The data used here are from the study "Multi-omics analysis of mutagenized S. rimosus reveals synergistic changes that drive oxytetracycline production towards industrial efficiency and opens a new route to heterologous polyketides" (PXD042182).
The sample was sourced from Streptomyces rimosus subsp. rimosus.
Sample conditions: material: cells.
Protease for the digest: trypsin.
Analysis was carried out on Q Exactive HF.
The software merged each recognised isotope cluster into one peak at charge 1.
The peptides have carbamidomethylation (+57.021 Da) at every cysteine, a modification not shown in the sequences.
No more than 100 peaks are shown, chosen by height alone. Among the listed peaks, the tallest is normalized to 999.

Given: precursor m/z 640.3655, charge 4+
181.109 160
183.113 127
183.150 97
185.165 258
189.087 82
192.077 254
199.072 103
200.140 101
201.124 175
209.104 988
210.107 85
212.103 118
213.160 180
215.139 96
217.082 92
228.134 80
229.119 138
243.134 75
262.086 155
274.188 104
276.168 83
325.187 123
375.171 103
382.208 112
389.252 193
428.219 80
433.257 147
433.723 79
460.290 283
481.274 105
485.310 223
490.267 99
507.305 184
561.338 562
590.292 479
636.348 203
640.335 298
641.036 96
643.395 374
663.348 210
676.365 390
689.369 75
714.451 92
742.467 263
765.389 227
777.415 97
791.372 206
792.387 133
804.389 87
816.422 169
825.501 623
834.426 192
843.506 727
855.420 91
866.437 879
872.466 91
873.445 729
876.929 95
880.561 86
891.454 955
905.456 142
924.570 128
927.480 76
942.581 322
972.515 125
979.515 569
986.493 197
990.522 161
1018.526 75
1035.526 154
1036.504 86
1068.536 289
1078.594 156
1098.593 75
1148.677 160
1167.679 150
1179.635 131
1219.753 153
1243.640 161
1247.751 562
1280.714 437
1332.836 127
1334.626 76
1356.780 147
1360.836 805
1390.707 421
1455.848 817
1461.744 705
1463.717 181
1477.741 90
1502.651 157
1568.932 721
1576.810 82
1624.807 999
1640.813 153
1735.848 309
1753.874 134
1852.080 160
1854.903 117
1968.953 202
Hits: {"AHPGLNVTVLRPTVLVGGTDTALTR": "99%"}
Formula: C112H192N34O34
Mass error: -0.4 ppm
Intensity explained: 32%
Bond coverage: 12 of 24
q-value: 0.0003
Protein: NAD dependent epimerase/dehydratase family protein (SRIMR7_13510, A0ABY3YZY6)
Residues: 188-212
Species: Streptomyces rimosus
Observed mass: 2557.433 Da
Fragment assignments:
- 276.17: y2
- 389.25: y3
- 460.29: y4
- 561.34: y5
- 676.37: y6
- 777.42: y7
- 891.45: y9
- 990.52: y10
- 209.10: b2
- 689.37: b7
- 1356.78: b13
- 1455.85: b14
- 1568.93: b15
- 816.42: y8-H2O
- 873.45: y9-H2O
- 972.52: y10-H2O
- 1852.08: y18-H2O
- 872.47: b9-NH3
- 825.50: b16-H2O 2+
- 181.11: a2
- 382.21: internal PGLN
- 210.11: b2 iso1